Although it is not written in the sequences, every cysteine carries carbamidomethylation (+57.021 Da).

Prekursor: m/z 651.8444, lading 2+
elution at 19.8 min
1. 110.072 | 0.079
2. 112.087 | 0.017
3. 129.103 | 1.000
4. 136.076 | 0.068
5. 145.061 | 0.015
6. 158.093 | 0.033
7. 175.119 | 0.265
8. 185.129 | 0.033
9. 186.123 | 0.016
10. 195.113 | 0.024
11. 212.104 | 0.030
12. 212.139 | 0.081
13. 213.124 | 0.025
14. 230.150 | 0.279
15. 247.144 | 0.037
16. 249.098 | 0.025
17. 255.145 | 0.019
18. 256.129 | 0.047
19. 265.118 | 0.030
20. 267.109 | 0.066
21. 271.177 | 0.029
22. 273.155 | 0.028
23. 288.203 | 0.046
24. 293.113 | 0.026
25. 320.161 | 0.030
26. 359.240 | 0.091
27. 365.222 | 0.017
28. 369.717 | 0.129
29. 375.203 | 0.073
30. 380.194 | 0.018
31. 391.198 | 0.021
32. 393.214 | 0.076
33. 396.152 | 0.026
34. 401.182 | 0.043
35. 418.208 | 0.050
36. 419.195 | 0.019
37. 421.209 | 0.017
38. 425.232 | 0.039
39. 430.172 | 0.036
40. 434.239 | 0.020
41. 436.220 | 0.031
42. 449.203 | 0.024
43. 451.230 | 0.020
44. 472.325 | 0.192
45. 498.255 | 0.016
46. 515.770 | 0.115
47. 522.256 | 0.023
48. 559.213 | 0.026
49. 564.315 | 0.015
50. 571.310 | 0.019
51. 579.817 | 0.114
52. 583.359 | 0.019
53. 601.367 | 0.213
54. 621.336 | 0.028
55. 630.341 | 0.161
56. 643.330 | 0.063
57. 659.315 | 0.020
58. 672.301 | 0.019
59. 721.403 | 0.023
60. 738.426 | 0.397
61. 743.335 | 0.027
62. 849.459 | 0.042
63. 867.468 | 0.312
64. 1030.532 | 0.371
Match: (+43.01)-TKYEHELALR, 99%
Modified residues: carbamylation on the N-terminus
Formula: C57H91N17O18
Theoretical neutral mass: 1301.6728 Da
Bonds covered: 9 of 9
Fragment ions: 738.426 [y6]; 1030.532 [y8]; 867.468 [y7]; 175.119 [y1]; 601.367 [y5]; 472.325 [y4]; 369.717 [y6++]; 515.770 [y8++]; 579.817 [y9++]; 359.240 [y3]; 110.072 [imm H]; 136.076 [imm Y]; 267.109 [internal EH]; 643.330 [p-NH3++]; 418.208 [b3-H2O]; 256.129 [b2-NH3]; 288.203 [y2]; 849.459 [y7-H2O]; 425.232 [y7-H2O++]; 430.172 [internal YEH]; 158.093 [y1-NH3]; 185.129 [internal LA]; 436.220 [b3]; 265.118 [internal YE-CO]; 271.177 [y2-NH3]; 273.155 [b2]; 293.113 [internal YE]; 559.213 [internal YEHE]; 396.152 [internal EHE]; 249.098 [internal EH-H2O]; 721.403 [y6-NH3]; 451.230 [internal HELA]; 434.239 [y7++]; 583.359 [y5-H2O]; 571.310 [y9-NH3++]; 255.145 [b2-H2O]; 419.195 [b3-NH3]; 380.194 [internal HEL]; 112.087 [imm R-NH3]; 421.209 [internal KYE]; 145.061 [b1]

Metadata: The specimen is from Homo sapiens. Experimental condition: material: lung tissue; clinical group: lung squamous cell carcinoma tumor; method: label-free LC-MS/MS, Q Exactive, basic reversed-phase fractionation; fraction: bRPLC fraction 06. Proteolytic enzyme: trypsin. The peptide ions were fragmented by HCD.